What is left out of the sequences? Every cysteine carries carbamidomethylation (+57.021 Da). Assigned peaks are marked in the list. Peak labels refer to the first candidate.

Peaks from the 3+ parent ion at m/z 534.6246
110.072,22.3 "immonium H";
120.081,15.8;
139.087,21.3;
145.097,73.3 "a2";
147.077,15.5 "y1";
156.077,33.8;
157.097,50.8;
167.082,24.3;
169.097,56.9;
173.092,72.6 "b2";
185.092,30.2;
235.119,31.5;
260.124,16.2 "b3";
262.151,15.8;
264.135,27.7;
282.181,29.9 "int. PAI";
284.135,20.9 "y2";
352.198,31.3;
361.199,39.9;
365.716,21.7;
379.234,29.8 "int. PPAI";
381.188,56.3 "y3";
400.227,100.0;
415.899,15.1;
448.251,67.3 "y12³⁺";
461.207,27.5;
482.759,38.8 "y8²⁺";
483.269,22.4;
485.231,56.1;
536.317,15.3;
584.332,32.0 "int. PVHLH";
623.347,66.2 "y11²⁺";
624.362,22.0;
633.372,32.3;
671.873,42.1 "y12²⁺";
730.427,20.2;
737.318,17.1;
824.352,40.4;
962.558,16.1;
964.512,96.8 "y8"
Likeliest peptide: TASPPAIPVHLHPHQ
Assignment confidence: secure, 99%
Close rivals: none close
Modified residues: none
Elemental formula: C73H112N22O19
Mass error: +2.8 ppm
Share of listed intensity explained: 46%
Protein match: Ataxin-1 (ATXN1, P54253)
Organism: Homo sapiens
Residues the ladder does not order: T1-A2, P5-I7, P8-H12

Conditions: Species sampled: Homo sapiens. Fragmentation | HCD.